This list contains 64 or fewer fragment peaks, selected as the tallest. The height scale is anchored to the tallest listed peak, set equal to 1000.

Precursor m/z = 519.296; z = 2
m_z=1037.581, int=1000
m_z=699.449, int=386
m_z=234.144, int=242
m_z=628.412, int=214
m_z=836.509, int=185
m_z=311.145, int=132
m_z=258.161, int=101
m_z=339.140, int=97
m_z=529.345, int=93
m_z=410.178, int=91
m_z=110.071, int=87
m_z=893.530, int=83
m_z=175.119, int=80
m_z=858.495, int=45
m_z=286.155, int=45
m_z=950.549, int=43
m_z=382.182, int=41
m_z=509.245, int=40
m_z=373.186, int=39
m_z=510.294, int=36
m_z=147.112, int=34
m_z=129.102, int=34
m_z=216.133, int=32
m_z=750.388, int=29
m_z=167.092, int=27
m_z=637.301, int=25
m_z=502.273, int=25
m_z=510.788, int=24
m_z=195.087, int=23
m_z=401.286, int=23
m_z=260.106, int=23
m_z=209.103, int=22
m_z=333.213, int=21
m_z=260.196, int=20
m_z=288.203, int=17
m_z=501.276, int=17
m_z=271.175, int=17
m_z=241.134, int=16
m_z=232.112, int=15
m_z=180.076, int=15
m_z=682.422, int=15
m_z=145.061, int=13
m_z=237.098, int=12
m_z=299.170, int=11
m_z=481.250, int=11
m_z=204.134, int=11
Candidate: SGGHAVQLLR - 0.99
Modified residues: none
Explained intensity: 79%
Backbone bonds with an ion: 9 of 9
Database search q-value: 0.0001
Measured neutral mass: 1036.577 Da
Order not shown by the fragments: none
Labelled peaks:
| m/z | ion |
|---|---|
| 110.071 | imm. H |
| 145.061 | b2 |
| 167.092 | int. GH-CO |
| 175.119 | y1 |
| 195.087 | int. GH |
| 209.103 | int. HA |
| 271.175 | y2-NH3 |
| 288.203 | y2 |
| 299.170 | int. AVQ |
| 311.145 | a4 |
| 339.140 | b4 |
| 382.182 | a5 |
| 401.286 | y3 |
| 410.178 | b5 |
| 481.250 | a6 |
| 509.245 | b6 |
| 510.294 | parent-H2O²⁺ |
| 529.345 | y4 |
| 628.412 | y5 |
| 637.301 | b7 |
| 682.422 | y6-NH3 |
| 699.449 | y6 |
| 750.388 | b8 |
| 836.509 | y7 |
| 893.530 | y8 |
| 950.549 | y9 |
| 1037.581 | parent |

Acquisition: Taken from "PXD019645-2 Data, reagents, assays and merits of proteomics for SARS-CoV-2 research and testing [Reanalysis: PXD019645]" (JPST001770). The digest was prepared with trypsin. Data acquired on Orbitrap Fusion Lumos.